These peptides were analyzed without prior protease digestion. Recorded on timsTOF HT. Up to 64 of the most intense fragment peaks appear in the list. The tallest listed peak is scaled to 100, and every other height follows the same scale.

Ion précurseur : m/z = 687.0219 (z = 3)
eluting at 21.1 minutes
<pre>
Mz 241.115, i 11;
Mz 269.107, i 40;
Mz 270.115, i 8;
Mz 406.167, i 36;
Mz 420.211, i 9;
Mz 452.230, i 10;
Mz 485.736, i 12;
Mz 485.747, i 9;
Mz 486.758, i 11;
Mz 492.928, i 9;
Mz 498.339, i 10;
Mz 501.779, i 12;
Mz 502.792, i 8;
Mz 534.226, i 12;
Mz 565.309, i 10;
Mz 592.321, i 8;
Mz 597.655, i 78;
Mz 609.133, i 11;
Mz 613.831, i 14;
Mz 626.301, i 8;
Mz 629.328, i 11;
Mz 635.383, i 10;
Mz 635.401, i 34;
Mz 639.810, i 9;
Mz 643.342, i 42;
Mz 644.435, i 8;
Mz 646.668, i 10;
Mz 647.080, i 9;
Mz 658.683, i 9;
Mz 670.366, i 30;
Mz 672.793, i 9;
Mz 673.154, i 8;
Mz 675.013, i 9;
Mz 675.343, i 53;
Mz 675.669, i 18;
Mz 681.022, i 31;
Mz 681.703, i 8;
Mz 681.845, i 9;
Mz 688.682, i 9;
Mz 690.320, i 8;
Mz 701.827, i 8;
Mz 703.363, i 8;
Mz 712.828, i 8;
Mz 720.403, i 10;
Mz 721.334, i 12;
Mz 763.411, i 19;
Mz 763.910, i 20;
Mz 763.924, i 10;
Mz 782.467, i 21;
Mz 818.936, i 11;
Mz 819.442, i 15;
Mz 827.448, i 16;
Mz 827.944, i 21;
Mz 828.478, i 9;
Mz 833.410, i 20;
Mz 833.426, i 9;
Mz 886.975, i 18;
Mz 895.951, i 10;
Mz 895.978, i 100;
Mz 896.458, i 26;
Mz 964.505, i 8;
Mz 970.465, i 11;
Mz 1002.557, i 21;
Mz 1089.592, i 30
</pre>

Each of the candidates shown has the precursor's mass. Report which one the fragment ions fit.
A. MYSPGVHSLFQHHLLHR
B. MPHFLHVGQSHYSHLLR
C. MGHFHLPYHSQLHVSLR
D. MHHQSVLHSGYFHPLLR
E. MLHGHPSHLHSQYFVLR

D, that is, MHHQSVLHSGYFHPLLR.

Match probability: 99%
Peak identities:
  241.115 a2
  269.107 b2
  406.167 b3
  485.736 b8++
  498.339 y4
  501.779 y8++
  534.226 b4
  597.655 y15+++
  613.831 y10++
  635.401 y5
  643.342 y16+++
  670.366 y11++
  681.022 p-H2O+++
  712.828 b12++
  763.411 y13++
  763.910 y13++ isotope
  782.467 y6
  818.936 y14-NH3++
  819.442 y14-NH3++ isotope
  827.448 y14++
  827.944 y14++ isotope
  833.410 b7
  886.975 y15-H2O++
  895.978 y15++
  964.505 y16++
  970.465 b8
  1002.557 y8
  1089.592 y9